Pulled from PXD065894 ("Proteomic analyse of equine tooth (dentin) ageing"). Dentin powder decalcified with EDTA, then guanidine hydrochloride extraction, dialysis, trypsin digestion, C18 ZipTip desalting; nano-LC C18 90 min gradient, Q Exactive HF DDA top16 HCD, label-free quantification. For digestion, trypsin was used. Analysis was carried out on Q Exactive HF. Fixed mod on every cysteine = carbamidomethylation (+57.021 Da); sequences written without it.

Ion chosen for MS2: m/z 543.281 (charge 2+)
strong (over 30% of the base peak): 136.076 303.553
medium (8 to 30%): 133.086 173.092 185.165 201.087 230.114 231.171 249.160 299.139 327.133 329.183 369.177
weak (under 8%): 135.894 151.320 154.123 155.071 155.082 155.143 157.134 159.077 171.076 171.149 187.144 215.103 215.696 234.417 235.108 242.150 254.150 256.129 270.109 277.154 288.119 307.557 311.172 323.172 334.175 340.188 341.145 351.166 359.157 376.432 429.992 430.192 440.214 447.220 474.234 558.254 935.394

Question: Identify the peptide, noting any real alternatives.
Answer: AESAAVYYLV
Reliability: 0.99

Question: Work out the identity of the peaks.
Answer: 136.076: imm(Y), 173.092: a2, 201.087: b2, 230.114: int SAA, 231.171: y2, 242.150: int AAV, 270.109: b3-H2O, 288.119: b3, 329.183: int SAAV, 334.175: int AVY, 341.145: b4-H2O, 359.157: b4, 430.192: b5

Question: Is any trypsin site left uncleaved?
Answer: There are none.

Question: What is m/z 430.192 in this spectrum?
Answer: m/z 430.192 = b5; the first 5 residues (AESAA), charge 1+.

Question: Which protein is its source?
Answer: Histidine-rich glycoprotein (hrg, A0A915VF08), residues 64 to 73.